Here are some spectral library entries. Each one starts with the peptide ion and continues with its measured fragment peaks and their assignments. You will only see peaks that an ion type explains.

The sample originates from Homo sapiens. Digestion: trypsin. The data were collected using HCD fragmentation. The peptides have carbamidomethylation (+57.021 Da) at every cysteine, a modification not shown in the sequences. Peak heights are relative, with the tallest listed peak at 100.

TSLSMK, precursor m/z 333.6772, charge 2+
129.10 <61> "y1-H2O", 130.09 <20> "y1-NH3"
147.11 <39> "y1", 161.09 <56> "a2"
171.08 <6> "b2-H2O", 173.13 <14> "int. SL-CO"
183.11 <7> "int. SL-H2O", 189.09 <28> "b2"
201.12 <14> "int. SL", 260.14 <5> "y2-H2O"
270.14 <10> "int. SLS-H2O", 278.15 <35> "y2"
288.15 <14> "int. SLS", 365.18 <74> "y3"
460.25 <10> "y4-H2O", 478.27 <81> "y4"
547.29 <10> "y5-H2O", 565.30 <100> "y5"
Confidence: very high, 99%